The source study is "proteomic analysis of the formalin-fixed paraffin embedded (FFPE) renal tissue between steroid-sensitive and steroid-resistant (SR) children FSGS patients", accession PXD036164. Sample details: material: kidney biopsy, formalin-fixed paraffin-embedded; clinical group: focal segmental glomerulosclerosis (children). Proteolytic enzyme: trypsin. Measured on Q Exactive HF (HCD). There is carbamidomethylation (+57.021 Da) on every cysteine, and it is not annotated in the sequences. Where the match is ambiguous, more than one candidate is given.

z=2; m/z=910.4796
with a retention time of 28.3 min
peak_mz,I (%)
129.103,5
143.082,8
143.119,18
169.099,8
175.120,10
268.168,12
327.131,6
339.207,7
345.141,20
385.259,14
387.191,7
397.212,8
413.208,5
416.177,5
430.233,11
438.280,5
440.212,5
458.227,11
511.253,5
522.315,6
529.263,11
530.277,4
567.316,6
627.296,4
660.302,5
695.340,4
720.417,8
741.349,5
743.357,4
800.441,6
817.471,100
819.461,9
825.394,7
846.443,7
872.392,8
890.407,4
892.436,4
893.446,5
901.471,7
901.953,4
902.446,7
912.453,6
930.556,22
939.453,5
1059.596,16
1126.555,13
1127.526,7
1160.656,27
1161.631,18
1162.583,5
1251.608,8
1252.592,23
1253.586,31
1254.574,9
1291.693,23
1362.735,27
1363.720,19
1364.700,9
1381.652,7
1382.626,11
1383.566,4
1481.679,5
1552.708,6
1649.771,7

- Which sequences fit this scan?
  AASDIAMTELPPTHPIR
Conf.: high

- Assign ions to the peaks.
  143.082 = b2 | 175.120 = y1 | 327.131 = b4-H2O | 345.141 = b4 | 385.259 = y3 | 387.191 = int ASDI | 430.233 = a5 | 440.212 = b5-H2O | 458.227 = b5 | 511.253 = b6-H2O | 522.315 = y4 | 529.263 = b6 | 530.277 = int PPTHP | 660.302 = b7 | 720.417 = y6 | 800.441 = y7-NH3 | 817.471 = y7 | 872.392 = b9-H2O | 890.407 = b9 | 901.471 = prec-H2O²⁺ | 901.953 = prec-NH3²⁺ | 902.446 = prec-NH3²⁺ M+1 | 930.556 = y8 | 1059.596 = y9 | 1160.656 = y10 | 1291.693 = y11 | 1362.735 = y12

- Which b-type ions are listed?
  b2, b4, b5, b6, b7 and b9.

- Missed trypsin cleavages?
  Missed cleavages: none.